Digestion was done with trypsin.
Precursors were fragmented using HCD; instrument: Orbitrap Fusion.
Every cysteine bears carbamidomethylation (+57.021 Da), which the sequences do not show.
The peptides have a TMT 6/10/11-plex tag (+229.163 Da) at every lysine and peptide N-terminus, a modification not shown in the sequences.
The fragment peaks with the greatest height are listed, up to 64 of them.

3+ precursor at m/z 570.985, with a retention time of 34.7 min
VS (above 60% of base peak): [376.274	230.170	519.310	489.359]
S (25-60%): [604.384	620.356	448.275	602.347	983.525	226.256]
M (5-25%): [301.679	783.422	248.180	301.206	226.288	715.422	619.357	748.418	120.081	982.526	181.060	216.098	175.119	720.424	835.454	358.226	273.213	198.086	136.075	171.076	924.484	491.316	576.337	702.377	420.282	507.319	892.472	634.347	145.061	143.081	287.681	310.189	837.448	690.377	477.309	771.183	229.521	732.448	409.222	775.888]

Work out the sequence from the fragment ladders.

Precursor (3+) at m/z 570.985: neutral mass 1709.933 Da.

With water plus a proton (19.018) as the starting point, the y ladder from the C-terminus reads:
y1 376.274: +357.256 = K(+229.16)
y2 489.359: +113.085 = L/I
y3 604.384: +115.025 = D
y4 732.448: +128.064 = Q
Whole peptide (MH+) minus the last y ion: 978.49 = a gap that this step does not resolve

b series from the N-terminal end, starting value H+ (1.007):
b1 301.206: +300.199 = A with the terminal +229.16
b2 448.275: +147.069 = F
b3 519.310: +71.035 = A
b4 620.356: +101.046 = T
b5 748.418: +128.062 = Q
b6 835.454: +87.036 = S
b7 892.472: +57.018 = G

Given the precursor mass, the b ion at 892.472 and the y ion at 732.448 break bonds that are 87.03 apart: S

Sequence matched: AFATQSGSQDLK (theoretical mass 1709.935 Da). Note that the steps do not separate L from I.

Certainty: 0.99
Fragment ions:
ion	m/z
imm(F)	120.08
internal SG	145.06
internal QS-H2O	198.09
internal QS	216.10
tag ion	230.17
a1+	273.21
b1+	301.21
y1+	376.27
a2+	420.28
b2+	448.28
y2+	489.36
a3+	491.32
b3+	519.31
b4-H2O+	602.35
y3+	604.38
b4+	620.36
y4-NH3+	715.42
a5+	720.42
y4+	732.45
b5+	748.42
b6+	835.45
b7+	892.47